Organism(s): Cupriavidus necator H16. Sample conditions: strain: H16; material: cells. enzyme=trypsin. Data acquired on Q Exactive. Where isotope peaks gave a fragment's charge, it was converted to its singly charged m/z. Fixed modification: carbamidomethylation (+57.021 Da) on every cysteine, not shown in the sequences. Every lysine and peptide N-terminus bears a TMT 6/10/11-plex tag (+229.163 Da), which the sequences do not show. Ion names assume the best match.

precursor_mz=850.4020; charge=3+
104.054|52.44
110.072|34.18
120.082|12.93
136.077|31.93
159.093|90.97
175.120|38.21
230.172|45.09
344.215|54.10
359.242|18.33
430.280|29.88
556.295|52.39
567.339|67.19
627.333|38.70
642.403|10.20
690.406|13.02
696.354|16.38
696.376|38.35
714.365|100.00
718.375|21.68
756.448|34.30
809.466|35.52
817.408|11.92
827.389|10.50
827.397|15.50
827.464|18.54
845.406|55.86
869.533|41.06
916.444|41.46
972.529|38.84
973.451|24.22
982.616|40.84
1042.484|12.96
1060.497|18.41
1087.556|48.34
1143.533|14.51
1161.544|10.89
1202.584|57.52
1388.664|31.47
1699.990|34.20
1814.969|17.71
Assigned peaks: 175.120: y1 +R | 359.242: y3 +AI | 430.280: y4 +A | 567.339: y5 +H | 696.376: y6 +E | 809.466: y7 +I | 972.529: y8 +Y | 1087.556: y9 +D | 1202.584: y10 +D | 1388.664: y11 +W | 344.215: b1 +N | 556.295: b3 +PD | 627.333: b4 +A | 714.365: b5 +S | 845.406: b6 +M | 916.444: b7 +A | 1060.497: b9 +GS | 1161.544: b10 +T | 696.354: b5-H2O | 827.389: b6-H2O | 1042.484: b9-H2O | 1143.533: b10-H2O | 817.408: a6 | 104.054: imm(M) | 110.072: imm(H) | 136.077: imm(Y) | 159.093: imm(W) | 230.172: tag ion
First choice: NPDASMAGSTWDDYIEHAAIR (prob. 0.99)
Modified residues: only the fixed ones
Molecular formula: C107[13C]4H166N29[15N]O37S
Precursor error: -0.5 ppm
Share of listed intensity explained: 79%
Backbone bonds with an ion: 17 of 20
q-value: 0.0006
From protein: Poly(3-hydroxyalkanoate) polymerase subunit PhaC (phaC, P23608)
Order not shown by the fragments: P2-D3, G8-S9, A19-I20